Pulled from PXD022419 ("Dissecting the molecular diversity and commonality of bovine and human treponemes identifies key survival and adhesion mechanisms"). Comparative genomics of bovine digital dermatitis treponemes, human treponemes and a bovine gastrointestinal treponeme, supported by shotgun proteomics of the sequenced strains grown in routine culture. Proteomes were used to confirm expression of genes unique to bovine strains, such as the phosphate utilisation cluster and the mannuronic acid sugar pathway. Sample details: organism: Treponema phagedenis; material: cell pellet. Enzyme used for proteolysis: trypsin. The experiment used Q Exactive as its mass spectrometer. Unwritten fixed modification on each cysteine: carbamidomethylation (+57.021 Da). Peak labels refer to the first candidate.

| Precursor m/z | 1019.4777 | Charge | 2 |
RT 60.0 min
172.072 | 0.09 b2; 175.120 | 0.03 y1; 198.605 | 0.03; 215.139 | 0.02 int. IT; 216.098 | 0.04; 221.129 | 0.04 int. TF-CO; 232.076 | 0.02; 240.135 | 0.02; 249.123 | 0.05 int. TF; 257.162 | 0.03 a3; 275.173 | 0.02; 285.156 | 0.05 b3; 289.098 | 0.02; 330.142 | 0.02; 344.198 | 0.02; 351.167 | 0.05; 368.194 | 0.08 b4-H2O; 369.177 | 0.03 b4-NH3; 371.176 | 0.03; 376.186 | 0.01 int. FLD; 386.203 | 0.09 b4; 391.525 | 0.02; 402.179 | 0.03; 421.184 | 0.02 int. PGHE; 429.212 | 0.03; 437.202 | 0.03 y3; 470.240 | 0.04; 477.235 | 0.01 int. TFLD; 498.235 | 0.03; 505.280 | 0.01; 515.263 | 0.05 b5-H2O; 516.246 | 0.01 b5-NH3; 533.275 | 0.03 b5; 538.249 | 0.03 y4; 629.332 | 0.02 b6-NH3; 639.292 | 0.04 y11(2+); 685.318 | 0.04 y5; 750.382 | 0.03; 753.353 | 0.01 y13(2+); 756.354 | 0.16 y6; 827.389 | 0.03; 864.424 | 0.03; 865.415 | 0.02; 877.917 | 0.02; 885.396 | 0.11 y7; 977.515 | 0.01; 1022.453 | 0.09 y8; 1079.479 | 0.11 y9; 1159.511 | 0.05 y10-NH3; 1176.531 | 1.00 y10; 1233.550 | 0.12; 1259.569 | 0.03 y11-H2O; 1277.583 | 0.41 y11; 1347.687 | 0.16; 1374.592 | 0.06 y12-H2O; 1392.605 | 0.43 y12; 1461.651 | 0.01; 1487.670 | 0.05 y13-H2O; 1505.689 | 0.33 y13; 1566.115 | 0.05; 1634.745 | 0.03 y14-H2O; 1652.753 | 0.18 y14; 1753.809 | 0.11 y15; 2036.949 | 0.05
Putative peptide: GNITFLDTPGHEAFTMMR - 99%
Modifications: none
Formula: C89H136N24O27S2
Explained intensity: 80%
Cleavages seen: 15 of 17
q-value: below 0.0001
Precursor neutral mass: 2036.941 Da
Another precursor seems to contribute: CAGSQWPCIINSASMVGAK [z=2] - b2 232.076, y3 275.173, b3 289.098, y5 505.280, y8 750.382, y9 864.424, y10 977.515